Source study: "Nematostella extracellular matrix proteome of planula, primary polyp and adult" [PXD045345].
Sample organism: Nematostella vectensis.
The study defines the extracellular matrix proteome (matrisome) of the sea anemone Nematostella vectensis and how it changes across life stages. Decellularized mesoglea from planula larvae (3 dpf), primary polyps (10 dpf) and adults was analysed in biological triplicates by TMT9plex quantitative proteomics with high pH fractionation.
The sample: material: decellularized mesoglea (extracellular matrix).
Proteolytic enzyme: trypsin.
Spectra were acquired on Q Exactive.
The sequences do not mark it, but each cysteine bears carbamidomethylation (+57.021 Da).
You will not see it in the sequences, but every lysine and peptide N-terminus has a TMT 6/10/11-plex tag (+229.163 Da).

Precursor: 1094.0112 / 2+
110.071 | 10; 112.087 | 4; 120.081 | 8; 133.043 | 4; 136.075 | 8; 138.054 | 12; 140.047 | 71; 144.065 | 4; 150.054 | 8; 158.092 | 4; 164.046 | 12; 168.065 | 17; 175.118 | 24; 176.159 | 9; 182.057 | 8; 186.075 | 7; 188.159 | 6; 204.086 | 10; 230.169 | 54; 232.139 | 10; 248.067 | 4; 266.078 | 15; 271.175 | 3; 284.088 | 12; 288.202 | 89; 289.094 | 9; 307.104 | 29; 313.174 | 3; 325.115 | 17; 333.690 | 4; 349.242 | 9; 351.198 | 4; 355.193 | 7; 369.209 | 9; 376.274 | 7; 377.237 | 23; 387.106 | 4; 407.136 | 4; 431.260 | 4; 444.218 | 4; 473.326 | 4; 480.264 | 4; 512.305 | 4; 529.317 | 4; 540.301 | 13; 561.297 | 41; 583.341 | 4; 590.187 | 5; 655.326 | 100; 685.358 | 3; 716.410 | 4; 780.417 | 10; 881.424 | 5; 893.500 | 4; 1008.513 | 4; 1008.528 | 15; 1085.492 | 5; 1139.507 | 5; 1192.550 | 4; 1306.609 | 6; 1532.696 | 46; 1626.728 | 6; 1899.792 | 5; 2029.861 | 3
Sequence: FYDPENGSVCLDGTDIR
Chance of being right: 99%
Molecular formula: C91[13C]4H144N23[15N]O33S; Theoretical neutral mass: 2186.0153 Da; Mass error: -3.4 ppm; Bonds covered: 9 of 16; Measured neutral mass: 2186.008 Da; Stretches of unproven order: P4-E5, G7-S8, V9-D12, G13-D15
Marked peaks: 175.118 = y1, 288.202 = y2, 561.297 = y5, 1192.550 = y11, 1306.609 = y12, 1532.696 = y14, 377.237 = b1, 540.301 = b2, 655.326 = b3, 881.424 = b5, 1139.507 = b8, 1626.728 = b12, 158.092 = y1-NH3, 271.175 = y2-NH3, 349.242 = a1, 512.305 = a2, 1085.492 = prec-NH3++, 112.087 = R-NH3 immonium, 120.081 = F immonium, 133.043 = C(cam) immonium, 136.075 = Y immonium, 230.169 = whole tag